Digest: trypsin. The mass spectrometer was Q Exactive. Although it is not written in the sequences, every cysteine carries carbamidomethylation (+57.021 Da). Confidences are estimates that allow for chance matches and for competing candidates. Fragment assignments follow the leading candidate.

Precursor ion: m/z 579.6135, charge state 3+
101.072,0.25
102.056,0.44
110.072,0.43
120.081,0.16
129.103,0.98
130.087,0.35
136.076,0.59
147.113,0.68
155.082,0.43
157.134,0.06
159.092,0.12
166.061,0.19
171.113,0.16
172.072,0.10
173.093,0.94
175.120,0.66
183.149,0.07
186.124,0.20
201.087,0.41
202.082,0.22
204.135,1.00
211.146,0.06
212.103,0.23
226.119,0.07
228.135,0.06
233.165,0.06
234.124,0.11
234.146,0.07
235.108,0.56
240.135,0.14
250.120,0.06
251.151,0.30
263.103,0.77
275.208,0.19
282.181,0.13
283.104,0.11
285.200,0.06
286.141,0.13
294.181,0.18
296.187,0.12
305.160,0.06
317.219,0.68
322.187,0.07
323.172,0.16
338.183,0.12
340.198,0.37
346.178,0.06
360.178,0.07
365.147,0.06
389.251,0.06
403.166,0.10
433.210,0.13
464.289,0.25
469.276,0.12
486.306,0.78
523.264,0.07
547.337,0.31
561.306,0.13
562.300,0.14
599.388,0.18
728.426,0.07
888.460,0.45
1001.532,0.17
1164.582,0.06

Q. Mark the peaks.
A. 147.113 = y1 +K, 275.208 = y2 +K, 389.251 = y3 +N, 486.306 = y4 +P, 599.388 = y5 +L, 728.426 = y6 +E, 888.460 = y7 +C, 201.087 = b2 +AE, 129.103 = y1-H2O, 130.087 = y1-NH3, 469.276 = y4-NH3, 173.093 = a2, 340.198 = internal PNK, 365.147 = internal SNY, 403.166 = internal ICE, 102.056 = immonium E, 136.076 = immonium Y

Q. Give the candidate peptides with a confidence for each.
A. AEGNSNYICELPNKK
Estimated confidence: confident

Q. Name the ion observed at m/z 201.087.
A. The signal at m/z 201.087 corresponds to b2, namely the first 2 residues (AE), charge 1+.